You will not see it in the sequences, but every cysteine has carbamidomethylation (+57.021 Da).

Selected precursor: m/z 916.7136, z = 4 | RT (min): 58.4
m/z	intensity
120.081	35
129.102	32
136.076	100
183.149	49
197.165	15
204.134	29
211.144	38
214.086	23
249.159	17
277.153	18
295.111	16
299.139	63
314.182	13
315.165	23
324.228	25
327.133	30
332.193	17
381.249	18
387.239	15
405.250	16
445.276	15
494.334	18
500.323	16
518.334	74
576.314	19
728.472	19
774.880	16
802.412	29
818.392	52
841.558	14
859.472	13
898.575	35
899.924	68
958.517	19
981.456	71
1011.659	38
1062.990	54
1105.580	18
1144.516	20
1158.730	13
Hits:
1. KYLLPILGLFM[Oxidation]AYYYYSANEEFRPEMLQGK - very strong
Mods: oxidation on M11
Elemental formula: C174H255N37O46S2
Monoisotopic mass: 3662.8193 Da
Share of listed intensity explained: 96%
Bonds covered: 20 of 29
Source protein: 11-beta-hydroxysteroid dehydrogenase 1 (HSD11B1, P28845)
Protein positions: 6-35
Neutral mass: 3662.825 Da
Order not shown by the fragments: K1-L3, P5-I6, M11-A12, A18-E21, P24-E25, G29-K30
Peak annotations: imm Y 136.076; b4 518.334; y16^2+ 981.456; y15^2+ 899.924; int. YY-CO 299.139; y17^2+ 1062.990; y14^2+ 818.392; int. LP-CO 183.149; b9 1011.659; int. LP 211.144; b8 898.575; imm F 120.081; y1-H2O 129.102; int. YY 327.133; y2 204.134; y7 802.412; int. LLP 324.228; y3-NH3 315.165; y18^2+ 1144.516; b6 728.472; y8 958.517; y5 576.314; int. YL 277.153; int. PILGL 494.334; y9 1105.580; int. PILG 381.249; int. YL-CO 249.159; y3 332.193; y13^2+ 774.880; b3 405.250; int. FM[Oxidation] 295.111; b4-H2O 500.323; y4 445.276; b3-H2O 387.239; b7 841.558; y3-H2O 314.182; b10 1158.730

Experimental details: The origin of the sample is Homo sapiens. Protease: trypsin. These are HCD spectra.